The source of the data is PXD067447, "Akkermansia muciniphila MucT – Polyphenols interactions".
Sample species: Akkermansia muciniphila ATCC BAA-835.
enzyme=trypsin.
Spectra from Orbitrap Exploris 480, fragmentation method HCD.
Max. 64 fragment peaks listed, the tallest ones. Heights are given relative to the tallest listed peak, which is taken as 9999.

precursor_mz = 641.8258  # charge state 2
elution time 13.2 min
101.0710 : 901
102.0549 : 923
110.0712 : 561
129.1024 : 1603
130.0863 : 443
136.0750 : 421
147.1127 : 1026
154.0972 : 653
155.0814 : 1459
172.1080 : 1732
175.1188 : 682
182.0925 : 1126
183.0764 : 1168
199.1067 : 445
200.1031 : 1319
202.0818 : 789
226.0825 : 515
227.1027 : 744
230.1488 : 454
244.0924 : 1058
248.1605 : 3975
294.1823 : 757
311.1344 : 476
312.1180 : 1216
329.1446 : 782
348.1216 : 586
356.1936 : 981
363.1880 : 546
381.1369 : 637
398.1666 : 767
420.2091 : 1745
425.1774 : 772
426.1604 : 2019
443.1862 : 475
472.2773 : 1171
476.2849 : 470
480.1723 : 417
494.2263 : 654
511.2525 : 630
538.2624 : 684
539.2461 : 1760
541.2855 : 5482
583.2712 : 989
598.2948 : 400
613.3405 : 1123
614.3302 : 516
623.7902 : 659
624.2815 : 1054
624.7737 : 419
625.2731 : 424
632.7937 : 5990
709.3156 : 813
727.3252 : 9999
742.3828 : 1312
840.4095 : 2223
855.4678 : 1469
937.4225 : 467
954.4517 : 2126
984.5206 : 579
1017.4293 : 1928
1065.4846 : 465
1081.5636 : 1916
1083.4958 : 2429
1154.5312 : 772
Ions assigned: 541.29 y9++ | 1081.56 y9 | 855.47 y7 | 742.38 y6 | 613.34 y5 | 102.05 imm. E | 202.08 b2 | 175.12 y1 | 110.07 imm. H | 476.28 y4
Matches:
1. SNPELEHTSLR (confident)
Modified residues: none; Molecular formula: C53H87N17O20; Calculated mass: 1281.6313 Da; Error: +4.5 ppm; Explained intensity: 18%; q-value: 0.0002; Protein match: Integrase family protein (Amuc_1659, B2UM34); Organism: Akkermansia muciniphila
Another precursor seems to contribute: QAENISGYGDTK (2+), giving 147.11 y1 | 200.10 b2 | 248.16 y2 | 329.14 b3 | 363.19 y3 | 420.21 y4 | 443.19 b4 | 583.27 y5 | 727.33 y7 | 840.41 y8 | 954.45 y9 | 1083.50 y10 | 1154.53 y11